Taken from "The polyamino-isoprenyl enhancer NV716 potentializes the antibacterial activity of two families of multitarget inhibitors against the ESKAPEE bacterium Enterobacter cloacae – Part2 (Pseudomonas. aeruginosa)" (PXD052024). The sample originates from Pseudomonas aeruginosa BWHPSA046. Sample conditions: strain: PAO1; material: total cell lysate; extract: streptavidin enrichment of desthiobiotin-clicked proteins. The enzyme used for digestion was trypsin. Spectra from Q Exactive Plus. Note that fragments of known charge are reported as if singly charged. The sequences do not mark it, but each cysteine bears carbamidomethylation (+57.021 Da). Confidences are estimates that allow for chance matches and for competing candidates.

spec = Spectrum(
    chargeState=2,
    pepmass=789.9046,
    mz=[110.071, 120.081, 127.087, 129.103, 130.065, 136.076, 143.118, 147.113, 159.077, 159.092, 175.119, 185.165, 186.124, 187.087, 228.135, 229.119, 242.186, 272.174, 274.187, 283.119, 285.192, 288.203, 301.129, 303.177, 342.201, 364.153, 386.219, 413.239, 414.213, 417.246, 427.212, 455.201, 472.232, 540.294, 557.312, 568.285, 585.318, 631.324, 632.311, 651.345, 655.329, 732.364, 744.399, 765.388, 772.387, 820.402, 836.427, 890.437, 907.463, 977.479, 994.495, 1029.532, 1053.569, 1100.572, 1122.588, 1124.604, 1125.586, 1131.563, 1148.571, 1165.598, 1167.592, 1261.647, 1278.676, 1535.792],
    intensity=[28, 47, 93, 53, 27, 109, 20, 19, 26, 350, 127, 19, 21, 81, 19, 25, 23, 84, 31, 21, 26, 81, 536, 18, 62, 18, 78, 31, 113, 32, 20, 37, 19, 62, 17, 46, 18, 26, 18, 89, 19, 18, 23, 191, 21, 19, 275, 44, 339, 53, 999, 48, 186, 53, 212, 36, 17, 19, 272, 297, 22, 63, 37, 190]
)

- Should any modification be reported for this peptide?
  Yes. Modification entry: carbamylation on K5.

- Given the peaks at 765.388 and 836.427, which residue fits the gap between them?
  Difference 71.039, in line with alanine (A) (residue mass 71.037).

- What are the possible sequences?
  GGWIK[Carbamyl]SAANSFEIR - 90%

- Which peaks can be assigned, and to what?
  994.495 y9, 301.129 b3, 159.092 immonium W, 907.463 y8, 1165.598 y10, 836.427 y7, 1148.571 y10-NH3, 765.388 y6, 175.119 y1, 414.213 b4, 651.345 y5, 288.203 y2, 386.219 a4, 1261.647 y11-NH3, 120.081 immonium F, 568.285 b5-NH3, 890.437 y8-NH3, 1278.676 y11, 417.246 y3, 159.077 int. SA, 285.192 int. IK[Carbamyl], 631.324 y11-NH3²⁺, 283.119 b3-H2O, 364.153 int. SFE, 585.318 b5

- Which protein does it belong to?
  D-3-phosphoglycerate dehydrogenase (serA, A0A077JKG5), residues 137 to 150.

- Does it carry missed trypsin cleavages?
  No, none.

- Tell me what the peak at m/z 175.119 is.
  m/z 175.119, ion y1, the last residue (R), charge 1+.